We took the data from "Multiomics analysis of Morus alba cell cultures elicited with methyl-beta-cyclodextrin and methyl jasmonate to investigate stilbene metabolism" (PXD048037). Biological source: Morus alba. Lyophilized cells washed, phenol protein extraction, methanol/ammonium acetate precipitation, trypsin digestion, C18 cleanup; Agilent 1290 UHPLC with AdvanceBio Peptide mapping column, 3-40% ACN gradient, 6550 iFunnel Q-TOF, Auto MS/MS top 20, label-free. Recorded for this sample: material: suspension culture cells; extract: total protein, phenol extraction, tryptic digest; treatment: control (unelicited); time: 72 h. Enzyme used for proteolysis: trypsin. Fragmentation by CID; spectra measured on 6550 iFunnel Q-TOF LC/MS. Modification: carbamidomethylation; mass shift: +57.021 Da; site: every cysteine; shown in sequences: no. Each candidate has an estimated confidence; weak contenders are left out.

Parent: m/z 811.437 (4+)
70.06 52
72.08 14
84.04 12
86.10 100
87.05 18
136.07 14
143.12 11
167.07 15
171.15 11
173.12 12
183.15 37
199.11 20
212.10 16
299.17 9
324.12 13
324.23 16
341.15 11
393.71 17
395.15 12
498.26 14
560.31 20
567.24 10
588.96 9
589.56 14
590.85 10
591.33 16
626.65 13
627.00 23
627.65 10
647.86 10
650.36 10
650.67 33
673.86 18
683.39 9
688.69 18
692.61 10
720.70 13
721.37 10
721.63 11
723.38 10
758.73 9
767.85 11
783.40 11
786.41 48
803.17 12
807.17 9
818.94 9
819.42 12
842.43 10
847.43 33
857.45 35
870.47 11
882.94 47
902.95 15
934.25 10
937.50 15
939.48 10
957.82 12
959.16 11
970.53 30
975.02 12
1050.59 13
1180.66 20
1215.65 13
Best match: NPEALVLEAIHSAGYAGALANPLLAPESAINR (prob. 0.90)
Modifications: none | Calculated mass: 3241.7095 Da | Matched intensity: 53% | Cleavages seen: 15 of 31
Annotation: 86.10 -> L/I immonium; 70.06 -> P immonium; 786.41 -> y7+; 882.94 -> b18++; 857.45 -> y8+; 847.43 -> b17++; 970.53 -> y9+; 560.31 -> y5+; 1180.66 -> y11+; 393.71 -> y7++; 324.23 -> int PLL; 212.10 -> b2+; 937.50 -> b9+; 72.08 -> V immonium; 1050.59 -> b10+; 324.12 -> b3-NH3+; 975.02 -> b20++; 395.15 -> b4-NH3+; 341.15 -> b3+; 783.40 -> b15++; 647.86 -> y12++; 939.48 -> b19++; 683.39 -> y13++; 807.17 -> parent-NH3++++; 299.17 -> int LAN; 818.94 -> b16++